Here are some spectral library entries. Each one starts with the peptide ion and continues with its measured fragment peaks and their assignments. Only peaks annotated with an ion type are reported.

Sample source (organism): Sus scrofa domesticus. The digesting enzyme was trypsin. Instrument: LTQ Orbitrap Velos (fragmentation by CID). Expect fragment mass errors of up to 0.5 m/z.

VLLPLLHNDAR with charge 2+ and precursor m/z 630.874
185.17 | 113 = a2
213.10 | 174 = b2
229.29 | 59 = y2-NH3
246.17 | 541 = y2
326.44 | 57 = b3
343.26 | 26 = y3-H2O
468.37 | 999 = y8 2+
475.23 | 88 = y4
524.91 | 493 = y9 2+
581.40 | 83 = y10 2+
594.30 | 40 = y5-H2O
595.27 | 42 = y5-NH3
649.58 | 53 = b6
725.51 | 183 = y6
726.47 | 64 = y6 isotope
786.60 | 77 = b7
838.62 | 61 = y7
935.59 | 704 = y8
936.66 | 190 = y8 isotope
1015.62 | 324 = b9
1016.63 | 96 = b9 isotope
1048.79 | 90 = y9
Certainty: 0.99